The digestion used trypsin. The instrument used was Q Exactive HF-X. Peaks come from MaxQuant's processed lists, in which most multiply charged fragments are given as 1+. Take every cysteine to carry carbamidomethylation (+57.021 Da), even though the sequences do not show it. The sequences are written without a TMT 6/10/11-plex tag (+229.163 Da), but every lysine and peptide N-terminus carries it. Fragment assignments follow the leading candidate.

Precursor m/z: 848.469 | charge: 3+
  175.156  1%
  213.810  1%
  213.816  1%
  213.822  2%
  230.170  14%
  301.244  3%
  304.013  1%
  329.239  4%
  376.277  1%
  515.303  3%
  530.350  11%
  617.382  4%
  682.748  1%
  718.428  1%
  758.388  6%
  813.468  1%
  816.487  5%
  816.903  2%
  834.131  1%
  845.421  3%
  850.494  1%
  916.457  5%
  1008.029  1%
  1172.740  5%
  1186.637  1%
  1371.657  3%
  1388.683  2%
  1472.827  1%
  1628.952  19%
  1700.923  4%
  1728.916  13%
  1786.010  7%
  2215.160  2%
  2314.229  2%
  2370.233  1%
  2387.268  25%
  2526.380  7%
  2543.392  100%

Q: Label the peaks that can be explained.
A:
- 230.170: intact tag
- 301.244: a1
- 329.239: b1
- 376.277: y1
- 515.303: b3
- 530.350: y3
- 617.382: y4
- 718.428: y5
- 758.388: b5
- 813.468: internal-PTQEK
- 845.421: b6
- 916.457: b7
- 1172.740: y7
- 1371.657: b11
- 1700.923: a12
- 1728.916: b12
- 1786.010: y13
- 2215.160: y17
- 2543.392: precursor

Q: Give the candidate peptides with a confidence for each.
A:
1) VGEQDSAPTQEKPTSPGK - 0.99

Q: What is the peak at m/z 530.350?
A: Ion y3 is the peak at m/z 530.350: the last 3 residues (PGK), charge 1+.